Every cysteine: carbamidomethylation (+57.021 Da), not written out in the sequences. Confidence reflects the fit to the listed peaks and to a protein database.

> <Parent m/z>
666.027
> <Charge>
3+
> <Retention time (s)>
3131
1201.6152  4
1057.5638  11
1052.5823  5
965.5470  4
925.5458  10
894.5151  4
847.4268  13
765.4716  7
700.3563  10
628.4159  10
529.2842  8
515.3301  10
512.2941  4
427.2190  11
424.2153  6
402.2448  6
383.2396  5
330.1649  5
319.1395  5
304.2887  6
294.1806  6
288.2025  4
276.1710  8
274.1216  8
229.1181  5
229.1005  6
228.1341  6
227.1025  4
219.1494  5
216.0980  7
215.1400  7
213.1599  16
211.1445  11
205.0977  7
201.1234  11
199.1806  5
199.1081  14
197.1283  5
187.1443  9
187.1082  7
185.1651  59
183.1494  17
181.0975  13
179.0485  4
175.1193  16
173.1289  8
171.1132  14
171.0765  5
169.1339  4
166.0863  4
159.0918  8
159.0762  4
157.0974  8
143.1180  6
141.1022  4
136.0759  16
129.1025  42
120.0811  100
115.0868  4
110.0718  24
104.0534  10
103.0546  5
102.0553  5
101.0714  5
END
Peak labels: 175.1193: y1+ +R; 288.2025: y2+ +I; 512.2941: y4+ +HS; 700.3563: y6+ +GM; 847.4268: y7+ +F; 424.2153: y7++; 1057.5638: y9+ +PI; 529.2842: y9++; 1201.6152: y11+ +GS; 157.0974: b2+ +VG; 129.1025: a2+; 330.1649: int. TID; 427.2190: int. PTID; 104.0534: immonium M; 110.0718: immonium H; 120.0811: immonium F
Proposed peptide: VGLPTIDVGSPIFGMHSIR - 90%
PTMs: none | Share of listed intensity explained: 41%
Further peaks fit a co-eluting peptide: LVFGNTSAGVFKEDAASAEHLLNIR, 4+, precursor 665.60. Ions: 213.1599: b2+; 402.2448: y3+; 515.3301: y4+; 628.4159: y5+; 765.4716: y6+; 894.5151: y7+; 965.5470: y8+; 1052.5823: y9+

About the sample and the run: Biological source: Macrostomum lignano. Sample conditions: strain: DV1. The digestion used trypsin. The instrument in this experiment was Q Exactive; ions were fragmented by HCD.